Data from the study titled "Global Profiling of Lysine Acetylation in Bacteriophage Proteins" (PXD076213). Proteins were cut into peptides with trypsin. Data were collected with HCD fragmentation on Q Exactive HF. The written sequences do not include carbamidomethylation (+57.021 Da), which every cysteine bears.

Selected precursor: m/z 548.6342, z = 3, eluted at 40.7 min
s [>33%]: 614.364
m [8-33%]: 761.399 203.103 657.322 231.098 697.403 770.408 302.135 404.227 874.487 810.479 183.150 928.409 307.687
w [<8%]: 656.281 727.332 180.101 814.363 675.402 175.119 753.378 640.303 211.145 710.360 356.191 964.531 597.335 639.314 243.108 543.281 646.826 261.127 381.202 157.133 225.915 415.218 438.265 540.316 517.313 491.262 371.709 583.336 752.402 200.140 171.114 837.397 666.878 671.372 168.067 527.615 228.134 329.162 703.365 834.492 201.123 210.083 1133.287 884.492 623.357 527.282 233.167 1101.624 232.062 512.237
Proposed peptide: TEALQNILM[+15.9949]PITQR
Conf.: 99%
Modifications: oxidation on M9 | Calculated monoisotopic mass: 1642.8712 Da | Precursor mass error: +5.8 ppm | Share of listed intensity explained: 70% | Bond coverage: 11 of 13 | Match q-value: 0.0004 | Neutral mass: 1642.881 Da | Order taken from the database: T1-E2, T12-Q13
Peaks accounted for: y1 (175.119); PI-CO internal (183.150); NI-CO internal (200.140); a2 (203.103); PI internal (211.145); NI internal (228.134); b2 (231.098); QN internal (243.108); LM[+15.9949] internal (261.127); b3 (302.135); y5^2+ (307.687); LQN internal (356.191); y6^2+ (381.202); y3 (404.227); b4 (415.218); y4 (517.313); b5 (543.281); y5-NH3 (597.335); y5 (614.364); b6-H2O (639.314); b6-NH3 (640.303); b6 (657.322); y6-CH4SO (697.403); b7-H2O (752.402); b7-NH3 (753.378); y6 (761.399); b7 (770.408); y7 (874.487); y9 (1101.624)